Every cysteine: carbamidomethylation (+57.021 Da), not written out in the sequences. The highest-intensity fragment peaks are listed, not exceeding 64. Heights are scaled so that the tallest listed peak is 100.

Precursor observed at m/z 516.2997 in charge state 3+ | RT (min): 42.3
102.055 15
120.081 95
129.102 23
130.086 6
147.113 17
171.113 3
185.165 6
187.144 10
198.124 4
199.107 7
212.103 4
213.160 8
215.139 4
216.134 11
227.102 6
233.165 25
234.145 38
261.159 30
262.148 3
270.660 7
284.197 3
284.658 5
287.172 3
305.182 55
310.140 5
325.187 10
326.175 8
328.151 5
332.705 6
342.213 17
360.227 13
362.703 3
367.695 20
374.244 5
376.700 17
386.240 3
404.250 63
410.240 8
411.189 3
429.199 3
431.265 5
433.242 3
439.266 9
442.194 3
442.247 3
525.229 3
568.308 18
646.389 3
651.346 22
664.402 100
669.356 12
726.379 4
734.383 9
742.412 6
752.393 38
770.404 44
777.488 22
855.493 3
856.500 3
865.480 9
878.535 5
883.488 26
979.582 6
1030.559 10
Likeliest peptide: KVNPETTLFLVASK (confidence 99%)
Mods: none
Calculated mass: 1545.8766 Da
Backbone bonds with an ion: 11 of 13
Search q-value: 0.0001
Assignments:
y1: 147.113
y2: 234.145
y3: 305.182
y4: 404.250
y6: 664.402
y6^2: 332.705
y7: 777.488
y8: 878.535
y9: 979.582
b3: 342.213
b4: 439.266
b5: 568.308
b5^2: 284.658
b6: 669.356
b7: 770.404
b8: 883.488
b8^2: 442.247
b9: 1030.559
y1-H2O: 129.102
y1-NH3: 130.086
y2-H2O: 216.134
y3-H2O: 287.172
y4-H2O: 386.240
y6-H2O: 646.389
b3-NH3: 325.187
b6-H2O: 651.346
b6-H2O^2: 326.175
b7-H2O: 752.393
b7-H2O^2: 376.700
b8-H2O: 865.480
b8-H2O^2: 433.242
a7: 742.412
a8: 855.493
internal VA: 171.113
internal LV-CO: 185.165
internal TL-CO: 187.144
internal PE-CO: 199.107
internal NP: 212.103
internal LV: 213.160
internal TL: 215.139
internal PE: 227.102
internal LF-CO: 233.165
internal LF: 261.159
internal LVA: 284.197
internal PET-H2O: 310.140
internal PET: 328.151
internal FLV: 360.227
internal LFL: 374.244
internal PETT: 429.199
internal FLVA: 431.265
internal NPET: 442.194
immonium E: 102.055
immonium F: 120.081
a8 13C: 856.500

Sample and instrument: Proteins were proteolysed with trypsin. Acquisition: HCD on Orbitrap Exploris 480.